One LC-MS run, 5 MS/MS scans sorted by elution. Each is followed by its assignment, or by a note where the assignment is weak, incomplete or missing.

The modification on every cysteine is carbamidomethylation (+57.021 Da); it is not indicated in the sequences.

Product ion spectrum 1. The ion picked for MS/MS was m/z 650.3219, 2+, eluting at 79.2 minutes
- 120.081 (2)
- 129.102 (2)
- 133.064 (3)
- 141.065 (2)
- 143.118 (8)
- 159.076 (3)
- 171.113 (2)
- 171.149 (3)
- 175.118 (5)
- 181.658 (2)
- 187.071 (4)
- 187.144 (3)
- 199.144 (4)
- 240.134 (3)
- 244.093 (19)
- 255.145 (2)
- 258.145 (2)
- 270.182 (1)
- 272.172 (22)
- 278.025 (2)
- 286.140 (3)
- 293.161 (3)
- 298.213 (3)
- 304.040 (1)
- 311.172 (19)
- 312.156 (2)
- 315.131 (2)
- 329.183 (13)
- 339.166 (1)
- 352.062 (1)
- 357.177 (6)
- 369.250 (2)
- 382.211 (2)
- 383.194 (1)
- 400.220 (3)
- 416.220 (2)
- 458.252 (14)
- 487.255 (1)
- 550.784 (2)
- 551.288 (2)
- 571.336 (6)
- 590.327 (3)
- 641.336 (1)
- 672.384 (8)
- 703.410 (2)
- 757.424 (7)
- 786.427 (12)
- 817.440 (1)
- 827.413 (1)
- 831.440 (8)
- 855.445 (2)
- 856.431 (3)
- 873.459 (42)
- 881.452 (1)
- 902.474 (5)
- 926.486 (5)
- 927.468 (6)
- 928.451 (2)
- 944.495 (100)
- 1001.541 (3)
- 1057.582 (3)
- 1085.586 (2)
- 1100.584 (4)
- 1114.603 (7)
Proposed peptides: {"[-17.0265]-QFITDASHELR": "more likely than not, 65%"}
Peak annotations:
- 120.081 (2) <Imm-F>
- 129.102 (2) <?>
- 133.064 (3) <?>
- 141.065 (2) <?>
- 143.118 (8) <?>
- 159.076 (3) <?>
- 171.113 (2) <?>
- 171.149 (3) <?>
- 175.118 (5) <y1>
- 181.658 (2) <?>
- 187.071 (4) <?>
- 187.144 (3) <?>
- 199.144 (4) <?>
- 240.134 (3) <?>
- 244.093 (19) <?>
- 255.145 (2) <?>
- 258.145 (2) <?>
- 270.182 (1) <?>
- 272.172 (22) <?>
- 278.025 (2) <?>
- 286.140 (3) <?>
- 293.161 (3) <?>
- 298.213 (3) <?>
- 304.040 (1) <?>
- 311.172 (19) <?>
- 312.156 (2) <?>
- 315.131 (2) <?>
- 329.183 (13) <?>
- 339.166 (1) <?>
- 352.062 (1) <?>
- 357.177 (6) <?>
- 369.250 (2) <?>
- 382.211 (2) <?>
- 383.194 (1) <?>
- 400.220 (3) <y3-NH3>
- 416.220 (2) <?>
- 458.252 (14) <?>
- 487.255 (1) <?>
- 550.784 (2) <?>
- 551.288 (2) <?>
- 571.336 (6) <?>
- 590.327 (3) <?>
- 641.336 (1) <y5>
- 672.384 (8) <?>
- 703.410 (2) <?>
- 757.424 (7) <?>
- 786.427 (12) <?>
- 817.440 (1) <?>
- 827.413 (1) <y7>
- 831.440 (8) <?>
- 855.445 (2) <?>
- 856.431 (3) <?>
- 873.459 (42) <?>
- 881.452 (1) <?>
- 902.474 (5) <?>
- 926.486 (5) <?>
- 927.468 (6) <?>
- 928.451 (2) <y8>
- 944.495 (100) <?>
- 1001.541 (3) <?>
- 1057.582 (3) <?>
- 1085.586 (2) <?>
- 1100.584 (4) <?>
- 1114.603 (7) <?>
Another precursor seems to contribute: ADGIASNTLWPR, 2+, precursor 650.84. Ions: b2 187.071, b3 244.093, y2 272.172, b4 357.177, y3 458.252, y4 571.336, y5 672.384, y6 786.427, y7 873.459, y8 944.495, y9 1057.582, y10 1114.603

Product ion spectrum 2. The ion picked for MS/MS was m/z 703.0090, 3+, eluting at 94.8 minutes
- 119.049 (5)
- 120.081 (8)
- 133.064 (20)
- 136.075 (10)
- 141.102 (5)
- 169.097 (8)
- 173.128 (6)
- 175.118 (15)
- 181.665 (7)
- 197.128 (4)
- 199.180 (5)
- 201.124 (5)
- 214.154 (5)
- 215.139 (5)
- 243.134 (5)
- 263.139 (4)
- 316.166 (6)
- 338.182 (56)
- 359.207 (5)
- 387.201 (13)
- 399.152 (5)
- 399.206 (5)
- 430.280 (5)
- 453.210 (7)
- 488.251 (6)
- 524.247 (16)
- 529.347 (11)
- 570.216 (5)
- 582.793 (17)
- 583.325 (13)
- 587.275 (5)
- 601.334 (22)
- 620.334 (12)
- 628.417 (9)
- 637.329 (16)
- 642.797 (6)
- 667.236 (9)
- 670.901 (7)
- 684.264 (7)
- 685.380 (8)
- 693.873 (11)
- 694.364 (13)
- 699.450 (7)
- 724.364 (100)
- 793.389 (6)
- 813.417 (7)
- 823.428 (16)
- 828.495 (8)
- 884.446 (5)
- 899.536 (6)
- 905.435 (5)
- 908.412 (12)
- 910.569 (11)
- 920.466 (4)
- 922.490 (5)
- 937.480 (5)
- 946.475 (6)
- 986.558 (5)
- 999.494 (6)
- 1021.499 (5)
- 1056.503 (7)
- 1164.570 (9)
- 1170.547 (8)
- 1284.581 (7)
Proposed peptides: {"APAFTLPDADGNNVSLADYR": "almost certain, 99%"}
Peak annotations:
- 119.049 (5) <?>
- 120.081 (8) <Imm-F>
- 133.064 (20) <?>
- 136.075 (10) <Imm-Y>
- 141.102 (5) <a2>
- 169.097 (8) <b2>
- 173.128 (6) <internal-SL-CO>
- 175.118 (15) <y1>
- 181.665 (7) <?>
- 197.128 (4) <internal-TL-H2O>
- 199.180 (5) <?>
- 201.124 (5) <internal-SL>
- 214.154 (5) <?>
- 215.139 (5) <internal-TL>
- 243.134 (5) <?>
- 263.139 (4) <?>
- 316.166 (6) <internal-PAF>
- 338.182 (56) <y2>
- 359.207 (5) <a4>
- 387.201 (13) <b4>
- 399.152 (5) <internal-PDAD>
- 399.206 (5) <?>
- 430.280 (5) <?>
- 453.210 (7) <y3>
- 488.251 (6) <b5>
- 524.247 (16) <y4>
- 529.347 (11) <?>
- 570.216 (5) <internal-PDADGN>
- 582.793 (17) <?>
- 583.325 (13) <b6-H2O>
- 587.275 (5) <?>
- 601.334 (22) <b6>
- 620.334 (12) <?>
- 628.417 (9) <?>
- 637.329 (16) <y5>
- 642.797 (6) <?>
- 667.236 (9) <?>
- 670.901 (7) <?>
- 684.264 (7) <?>
- 685.380 (8) <?>
- 693.873 (11) <?>
- 694.364 (13) <?>
- 699.450 (7) <?>
- 724.364 (100) <y6>
- 793.389 (6) <?>
- 813.417 (7) <b8>
- 823.428 (16) <y7>
- 828.495 (8) <?>
- 884.446 (5) <b9>
- 899.536 (6) <?>
- 905.435 (5) <?>
- 908.412 (12) <?>
- 910.569 (11) <?>
- 920.466 (4) <?>
- 922.490 (5) <?>
- 937.480 (5) <y8>
- 946.475 (6) <?>
- 986.558 (5) <?>
- 999.494 (6) <b10>
- 1021.499 (5) <?>
- 1056.503 (7) <b11>
- 1164.570 (9) <?>
- 1170.547 (8) <b12>
- 1284.581 (7) <b13>

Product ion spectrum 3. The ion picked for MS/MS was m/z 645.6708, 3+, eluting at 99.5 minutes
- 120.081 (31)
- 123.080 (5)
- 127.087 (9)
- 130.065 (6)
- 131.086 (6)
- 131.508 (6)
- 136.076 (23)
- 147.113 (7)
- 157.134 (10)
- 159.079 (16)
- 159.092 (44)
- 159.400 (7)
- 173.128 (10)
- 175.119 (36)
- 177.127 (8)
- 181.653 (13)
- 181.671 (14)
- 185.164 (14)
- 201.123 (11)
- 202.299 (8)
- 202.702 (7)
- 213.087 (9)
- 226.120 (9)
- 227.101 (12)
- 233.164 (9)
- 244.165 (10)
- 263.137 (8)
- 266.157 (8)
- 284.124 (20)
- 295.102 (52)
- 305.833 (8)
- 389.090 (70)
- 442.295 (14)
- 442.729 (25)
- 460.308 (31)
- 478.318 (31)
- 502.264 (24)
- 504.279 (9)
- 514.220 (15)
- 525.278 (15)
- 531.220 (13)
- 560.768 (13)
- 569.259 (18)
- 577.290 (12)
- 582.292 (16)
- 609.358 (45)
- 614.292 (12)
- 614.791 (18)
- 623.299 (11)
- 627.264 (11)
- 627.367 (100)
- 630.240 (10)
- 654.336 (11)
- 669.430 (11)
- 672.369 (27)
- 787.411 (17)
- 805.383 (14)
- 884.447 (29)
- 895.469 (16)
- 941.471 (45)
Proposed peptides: {"LAWPADLQVGPDGLGNSPK": "highly likely, 90%"}
Peak annotations:
- 120.081 (31) <?>
- 123.080 (5) <?>
- 127.087 (9) <?>
- 130.065 (6) <?>
- 131.086 (6) <?>
- 131.508 (6) <?>
- 136.076 (23) <?>
- 147.113 (7) <y1>
- 157.134 (10) <a2>
- 159.079 (16) <?>
- 159.092 (44) <Imm-W>
- 159.400 (7) <?>
- 173.128 (10) <?>
- 175.119 (36) <?>
- 177.127 (8) <?>
- 181.653 (13) <?>
- 181.671 (14) <?>
- 185.164 (14) <?>
- 201.123 (11) <?>
- 202.299 (8) <?>
- 202.702 (7) <?>
- 213.087 (9) <?>
- 226.120 (9) <?>
- 227.101 (12) <?>
- 233.164 (9) <?>
- 244.165 (10) <y2>
- 263.137 (8) <?>
- 266.157 (8) <?>
- 284.124 (20) <internal-PAD>
- 295.102 (52) <?>
- 305.833 (8) <?>
- 389.090 (70) <?>
- 442.295 (14) <?>
- 442.729 (25) <y9++>
- 460.308 (31) <?>
- 478.318 (31) <?>
- 502.264 (24) <y5>
- 504.279 (9) <?>
- 514.220 (15) <?>
- 525.278 (15) <?>
- 531.220 (13) <?>
- 560.768 (13) <?>
- 569.259 (18) <?>
- 577.290 (12) <?>
- 582.292 (16) <?>
- 609.358 (45) <?>
- 614.292 (12) <?>
- 614.791 (18) <?>
- 623.299 (11) <?>
- 627.264 (11) <?>
- 627.367 (100) <?>
- 630.240 (10) <?>
- 654.336 (11) <?>
- 669.430 (11) <?>
- 672.369 (27) <y7>
- 787.411 (17) <?>
- 805.383 (14) <?>
- 884.447 (29) <y9>
- 895.469 (16) <b8>
- 941.471 (45) <y10>

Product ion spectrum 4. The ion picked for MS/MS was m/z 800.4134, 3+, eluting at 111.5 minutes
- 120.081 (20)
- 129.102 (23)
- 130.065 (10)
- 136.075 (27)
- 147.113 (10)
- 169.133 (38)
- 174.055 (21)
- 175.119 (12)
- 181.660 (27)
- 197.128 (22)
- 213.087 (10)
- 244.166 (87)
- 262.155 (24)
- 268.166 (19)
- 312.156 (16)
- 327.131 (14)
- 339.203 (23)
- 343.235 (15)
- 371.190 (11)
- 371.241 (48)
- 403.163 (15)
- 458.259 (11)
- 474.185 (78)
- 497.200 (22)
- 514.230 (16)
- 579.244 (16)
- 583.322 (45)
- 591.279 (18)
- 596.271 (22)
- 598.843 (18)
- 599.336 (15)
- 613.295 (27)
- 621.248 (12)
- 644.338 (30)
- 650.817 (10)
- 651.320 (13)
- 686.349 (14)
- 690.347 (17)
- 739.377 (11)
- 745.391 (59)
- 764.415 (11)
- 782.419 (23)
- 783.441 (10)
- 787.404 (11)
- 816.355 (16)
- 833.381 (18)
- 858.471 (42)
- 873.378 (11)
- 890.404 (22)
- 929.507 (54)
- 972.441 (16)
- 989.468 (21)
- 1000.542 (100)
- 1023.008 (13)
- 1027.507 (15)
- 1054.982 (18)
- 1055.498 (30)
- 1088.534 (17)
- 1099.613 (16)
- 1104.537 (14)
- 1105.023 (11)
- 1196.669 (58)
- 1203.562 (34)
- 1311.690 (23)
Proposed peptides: {"GVDNQVGYGVVDPVAALTWDVPK": "almost certain, 99%"}
Peak annotations:
- 120.081 (20) <?>
- 129.102 (23) <a2>
- 130.065 (10) <?>
- 136.075 (27) <Imm-Y>
- 147.113 (10) <y1>
- 169.133 (38) <internal-PV-CO>
- 174.055 (21) <?>
- 175.119 (12) <?>
- 181.660 (27) <?>
- 197.128 (22) <internal-PV>
- 213.087 (10) <internal-DP>
- 244.166 (87) <y2>
- 262.155 (24) <?>
- 268.166 (19) <internal-PVA>
- 312.156 (16) <internal-VDP>
- 327.131 (14) <?>
- 339.203 (23) <internal-PVAA>
- 343.235 (15) <y3>
- 371.190 (11) <internal-GVVD>
- 371.241 (48) <?>
- 403.163 (15) <internal-TWD>
- 458.259 (11) <y4>
- 474.185 (78) <?>
- 497.200 (22) <b5-NH3>
- 514.230 (16) <b5>
- 579.244 (16) <?>
- 583.322 (45) <?>
- 591.279 (18) <?>
- 596.271 (22) <b6-NH3>
- 598.843 (18) <y11++>
- 599.336 (15) <?>
- 613.295 (27) <b6>
- 621.248 (12) <?>
- 644.338 (30) <y5>
- 650.817 (10) <?>
- 651.320 (13) <?>
- 686.349 (14) <?>
- 690.347 (17) <?>
- 739.377 (11) <?>
- 745.391 (59) <y6>
- 764.415 (11) <?>
- 782.419 (23) <?>
- 783.441 (10) <?>
- 787.404 (11) <?>
- 816.355 (16) <b8-NH3>
- 833.381 (18) <b8>
- 858.471 (42) <y7>
- 873.378 (11) <b9-NH3>
- 890.404 (22) <b9>
- 929.507 (54) <y8>
- 972.441 (16) <b10-NH3>
- 989.468 (21) <b10>
- 1000.542 (100) <y9>
- 1023.008 (13) <?>
- 1027.507 (15) <?>
- 1054.982 (18) <?>
- 1055.498 (30) <?>
- 1088.534 (17) <b11>
- 1099.613 (16) <y10>
- 1104.537 (14) <?>
- 1105.023 (11) <?>
- 1196.669 (58) <y11>
- 1203.562 (34) <b12>
- 1311.690 (23) <y12>

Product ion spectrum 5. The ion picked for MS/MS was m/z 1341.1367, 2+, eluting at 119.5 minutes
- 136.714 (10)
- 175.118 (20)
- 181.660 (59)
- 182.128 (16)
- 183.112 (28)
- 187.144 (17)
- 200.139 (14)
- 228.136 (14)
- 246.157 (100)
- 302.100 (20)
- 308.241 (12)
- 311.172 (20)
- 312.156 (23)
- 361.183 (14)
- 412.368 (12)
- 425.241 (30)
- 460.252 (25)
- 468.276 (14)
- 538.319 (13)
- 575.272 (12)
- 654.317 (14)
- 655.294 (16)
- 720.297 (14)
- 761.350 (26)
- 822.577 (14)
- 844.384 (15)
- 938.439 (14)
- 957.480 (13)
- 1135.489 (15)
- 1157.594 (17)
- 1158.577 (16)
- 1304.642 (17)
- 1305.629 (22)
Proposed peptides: {"QVTLDDAAAADELFSILM[+15.9949]GEDVDAR": "highly likely, 90%"}
Peak annotations:
- 136.714 (10) <?>
- 175.118 (20) <y1>
- 181.660 (59) <?>
- 182.128 (16) <?>
- 183.112 (28) <?>
- 187.144 (17) <?>
- 200.139 (14) <a2>
- 228.136 (14) <b2>
- 246.157 (100) <y2>
- 302.100 (20) <internal-DDA>
- 308.241 (12) <?>
- 311.172 (20) <b3-H2O>
- 312.156 (23) <b3-NH3>
- 361.183 (14) <y3>
- 412.368 (12) <?>
- 425.241 (30) <b4-NH3>
- 460.252 (25) <y4>
- 468.276 (14) <?>
- 538.319 (13) <?>
- 575.272 (12) <y5>
- 654.317 (14) <b6-H2O>
- 655.294 (16) <b6-NH3>
- 720.297 (14) <?>
- 761.350 (26) <y7>
- 822.577 (14) <?>
- 844.384 (15) <y8-CH4SO>
- 938.439 (14) <b10-H2O>
- 957.480 (13) <?>
- 1135.489 (15) <?>
- 1157.594 (17) <?>
- 1158.577 (16) <?>
- 1304.642 (17) <y12-CH4SO>
- 1305.629 (22) <?>

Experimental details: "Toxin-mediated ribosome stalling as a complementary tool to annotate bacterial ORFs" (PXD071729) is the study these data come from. Organism(s): Mycobacterium tuberculosis H37Rv. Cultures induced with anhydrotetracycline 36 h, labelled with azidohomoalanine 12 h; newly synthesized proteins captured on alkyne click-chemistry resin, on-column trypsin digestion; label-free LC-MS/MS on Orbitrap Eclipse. Protease for the digest: trypsin. Instrument | Orbitrap Eclipse.